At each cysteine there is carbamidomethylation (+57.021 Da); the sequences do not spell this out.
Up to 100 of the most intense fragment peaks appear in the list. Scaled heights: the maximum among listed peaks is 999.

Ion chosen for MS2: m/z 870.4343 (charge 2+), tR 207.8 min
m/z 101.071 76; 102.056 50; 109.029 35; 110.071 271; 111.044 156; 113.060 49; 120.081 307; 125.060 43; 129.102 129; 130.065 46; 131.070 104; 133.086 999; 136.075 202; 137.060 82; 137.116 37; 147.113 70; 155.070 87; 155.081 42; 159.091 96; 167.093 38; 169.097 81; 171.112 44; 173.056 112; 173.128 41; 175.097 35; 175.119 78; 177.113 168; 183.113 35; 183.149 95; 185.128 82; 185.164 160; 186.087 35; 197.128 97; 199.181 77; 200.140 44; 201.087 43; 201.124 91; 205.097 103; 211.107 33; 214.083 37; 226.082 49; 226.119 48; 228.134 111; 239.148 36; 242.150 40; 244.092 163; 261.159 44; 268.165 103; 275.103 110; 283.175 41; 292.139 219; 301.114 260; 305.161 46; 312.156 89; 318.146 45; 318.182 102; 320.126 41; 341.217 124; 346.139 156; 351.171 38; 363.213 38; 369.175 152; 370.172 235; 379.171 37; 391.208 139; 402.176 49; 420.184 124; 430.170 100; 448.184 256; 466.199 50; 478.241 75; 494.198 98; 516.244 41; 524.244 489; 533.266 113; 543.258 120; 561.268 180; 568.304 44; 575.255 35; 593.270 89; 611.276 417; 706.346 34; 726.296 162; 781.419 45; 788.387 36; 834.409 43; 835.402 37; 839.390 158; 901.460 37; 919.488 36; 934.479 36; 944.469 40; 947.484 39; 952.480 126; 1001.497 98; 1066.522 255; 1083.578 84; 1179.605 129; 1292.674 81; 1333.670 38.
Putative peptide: DGAGFLINLIDSPGHVD
Assignment confidence: 0.99
Elemental formula: C77H118N20O26
Calculated monoisotopic mass: 1738.8526 Da
Precursor mass error: +0.8 ppm
Bond coverage: 12 of 16
From protein: Elongation factor 2 (EEF2, P13639)
Position in protein: 94-110
Taxon: Homo sapiens
Neutral mass: 1738.854 Da
Residues whose order the peaks leave open: D1-G2, P13-G14, H15-D17
Fragment ions: {"110.071": "imm H", "120.081": "imm F", "173.056": "b2", "186.087": "internal-GAG", "226.082": "b3-18", "244.092": "b3", "292.139": "internal-PGH", "301.114": "b4", "318.182": "internal-GFL", "341.217": "internal-LIN", "370.172": "y3", "379.171": "internal-SPGH", "391.208": "internal-PGHV", "420.184": "a5", "430.170": "b5-18", "448.184": "b5", "524.244": "y5", "543.258": "b6-18", "561.268": "b6", "593.270": "y6-18", "611.276": "y6", "726.296": "y7", "788.387": "b8", "839.390": "y8", "934.479": "y9-18", "952.480": "y9", "1066.522": "y10", "1179.605": "y11", "1292.674": "y12"}

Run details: Material from Homo sapiens was analysed. Recorded for this sample: material: breast tumour tissue (FFPE) spiked with super-SILAC mix. The technique used to fragment the peptides was HCD.